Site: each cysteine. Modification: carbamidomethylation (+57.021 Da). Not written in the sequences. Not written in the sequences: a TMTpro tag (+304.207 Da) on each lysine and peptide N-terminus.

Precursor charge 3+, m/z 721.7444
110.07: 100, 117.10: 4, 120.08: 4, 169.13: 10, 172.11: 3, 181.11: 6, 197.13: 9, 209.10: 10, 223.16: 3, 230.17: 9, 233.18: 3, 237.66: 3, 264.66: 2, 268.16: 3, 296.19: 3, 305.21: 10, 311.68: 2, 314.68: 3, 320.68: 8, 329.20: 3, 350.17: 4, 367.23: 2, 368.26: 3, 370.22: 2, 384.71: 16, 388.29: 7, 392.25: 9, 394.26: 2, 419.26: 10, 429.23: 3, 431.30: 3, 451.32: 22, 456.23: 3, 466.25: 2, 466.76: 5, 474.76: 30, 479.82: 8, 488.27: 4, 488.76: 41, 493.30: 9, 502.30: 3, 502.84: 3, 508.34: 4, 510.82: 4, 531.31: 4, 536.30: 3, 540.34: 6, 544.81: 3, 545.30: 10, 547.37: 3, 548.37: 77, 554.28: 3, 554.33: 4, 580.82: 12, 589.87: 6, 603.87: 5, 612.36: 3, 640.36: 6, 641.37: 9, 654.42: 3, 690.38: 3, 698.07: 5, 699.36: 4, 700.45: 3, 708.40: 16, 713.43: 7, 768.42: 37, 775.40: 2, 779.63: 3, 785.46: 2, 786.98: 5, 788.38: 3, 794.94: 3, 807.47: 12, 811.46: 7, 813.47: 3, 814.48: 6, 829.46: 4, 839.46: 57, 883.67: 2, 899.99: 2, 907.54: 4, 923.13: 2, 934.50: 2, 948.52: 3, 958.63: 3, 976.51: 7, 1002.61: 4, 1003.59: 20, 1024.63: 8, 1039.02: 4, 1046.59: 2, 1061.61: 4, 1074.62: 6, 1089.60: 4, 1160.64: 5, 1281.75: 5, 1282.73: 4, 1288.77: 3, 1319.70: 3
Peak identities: H immonium = 110.07, F immonium = 120.08, int PV-CO = 169.13, int AH-CO = 181.11, int PV = 197.13, int AH = 209.10, int APV = 268.16, int PVV = 296.19, whole tag = 305.21, int APVV = 367.23, b1 = 392.25, y1 = 451.32, int PVVC = 456.23, b6²⁺ = 488.76, b2 = 493.30, y6²⁺ = 502.30, b7-H2O²⁺ = 536.30, b7²⁺ = 545.30, y2 = 548.37, b8²⁺ = 580.82, a3 = 612.36, b3 = 640.36, y3 = 708.40, b4 = 768.42, y4 = 807.47, a5 = 811.46, b5 = 839.46, a6 = 948.52, b6 = 976.51, y6 = 1003.59, a7 = 1061.61, y7 = 1074.62, b7 = 1089.60, b8 = 1160.64
Best match: STFQAHLAPVVCPK [99%]
Modified residues: only the fixed ones
Elemental formula: C86[13C]14H161N21[15N]4O25S
Calculated mass: 2162.2167 Da
Explained intensity: 64%
Cleavages seen: 12 of 13
Taxon: Homo sapiens
Measured neutral mass: 2162.211 Da
Residues the ladder does not order: P9-V10

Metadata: The sample comes from Homo sapiens. Sample details: run type: fraction series; material: spinal cord tissue; extract: high-pH reversed-phase peptide fraction; fraction: 24. Peptides were generated by digestion with trypsin. Fragmentation was carried out by HCD, with Orbitrap Astral as the instrument.